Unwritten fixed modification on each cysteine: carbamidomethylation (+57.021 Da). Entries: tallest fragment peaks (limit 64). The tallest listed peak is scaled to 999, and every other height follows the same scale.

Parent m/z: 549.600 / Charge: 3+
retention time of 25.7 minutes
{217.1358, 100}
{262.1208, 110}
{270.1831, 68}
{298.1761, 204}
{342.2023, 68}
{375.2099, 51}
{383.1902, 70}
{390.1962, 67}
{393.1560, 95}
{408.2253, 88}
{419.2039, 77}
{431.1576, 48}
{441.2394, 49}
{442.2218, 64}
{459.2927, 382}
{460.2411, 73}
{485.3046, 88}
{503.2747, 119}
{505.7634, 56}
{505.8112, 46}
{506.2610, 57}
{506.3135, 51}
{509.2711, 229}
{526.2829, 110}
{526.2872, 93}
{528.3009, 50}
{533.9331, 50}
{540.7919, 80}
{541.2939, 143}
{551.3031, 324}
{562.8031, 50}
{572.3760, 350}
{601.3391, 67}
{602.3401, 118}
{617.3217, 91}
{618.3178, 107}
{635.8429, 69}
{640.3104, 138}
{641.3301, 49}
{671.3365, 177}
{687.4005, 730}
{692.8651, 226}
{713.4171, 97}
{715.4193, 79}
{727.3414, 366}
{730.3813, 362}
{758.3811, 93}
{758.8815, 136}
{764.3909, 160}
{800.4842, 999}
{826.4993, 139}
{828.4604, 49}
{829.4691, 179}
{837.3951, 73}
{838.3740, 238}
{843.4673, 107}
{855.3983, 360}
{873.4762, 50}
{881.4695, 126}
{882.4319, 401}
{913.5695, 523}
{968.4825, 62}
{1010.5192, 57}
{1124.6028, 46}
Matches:
* MMNFIKPNPNPSEK: 0.90
PTMs: none
Theoretical neutral mass: 1645.7956 Da
Cleavages seen: 7 of 13
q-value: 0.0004
Neutral mass: 1645.778 Da
Annotation: 460.2411 y4, 671.3365 y6, 882.4319 y8, 1010.5192 y9, 505.7634 y9²⁺, 635.8429 y11²⁺, 692.8651 y12²⁺, 758.3811 y13²⁺, 383.1902 b6²⁺, 442.2218 y4-H2O, 506.2610 y9²⁺+i, 758.8815 y13²⁺+i
Probably mixed in: MIQSMTGFGK (2+, m/z 550.27): 408.2253 y4, 509.2711 y5, 640.3104 y6, 727.3414 y7, 855.3983 y8, 968.4825 y9

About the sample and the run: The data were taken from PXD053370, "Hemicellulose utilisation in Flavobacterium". The sample originates from Flavobacterium sp. F52. Recorded for this sample: material: whole cells; medium: minimal A medium with glucose. The digesting enzyme was trypsin. Mass spectrometer used: Orbitrap Fusion.